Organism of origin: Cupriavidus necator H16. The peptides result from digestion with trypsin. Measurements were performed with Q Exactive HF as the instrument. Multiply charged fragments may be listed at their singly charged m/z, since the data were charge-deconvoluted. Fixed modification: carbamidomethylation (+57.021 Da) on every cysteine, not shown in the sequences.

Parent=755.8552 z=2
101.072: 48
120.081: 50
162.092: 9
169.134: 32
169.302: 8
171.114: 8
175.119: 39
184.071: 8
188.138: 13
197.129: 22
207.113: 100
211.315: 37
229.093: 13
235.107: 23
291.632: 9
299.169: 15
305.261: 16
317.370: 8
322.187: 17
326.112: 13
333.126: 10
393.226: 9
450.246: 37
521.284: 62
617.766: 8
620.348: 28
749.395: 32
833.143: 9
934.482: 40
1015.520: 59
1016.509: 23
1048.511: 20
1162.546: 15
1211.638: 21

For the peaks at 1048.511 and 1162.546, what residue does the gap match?
Gap 114.035: asparagine (N), residue mass 114.043.

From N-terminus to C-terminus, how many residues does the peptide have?
The peptide has 14 residues.

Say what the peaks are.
{"y1": 175.119, "y2": 322.187, "y3": 393.226, "y4": 450.246, "y5": 521.284, "y6": 620.348, "y7": 749.395, "y9": 934.482, "y10": 1048.511, "y11": 1162.546, "b2": 235.107, "a2": 207.113, "VA internal": 171.114, "NN internal": 229.093, "VAGA internal": 299.169, "Q immonium": 101.072, "F immonium": 120.081}

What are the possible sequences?
SFNNNGQEVAGAFR 0.99

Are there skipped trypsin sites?
No missed sites.

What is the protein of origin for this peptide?
Porin (H16_A3402, Q0K6A1), residues 192 to 205.

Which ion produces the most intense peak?
The signal at m/z 207.113 corresponds to a2, namely the first 2 residues (SF), charge 1+, minus CO.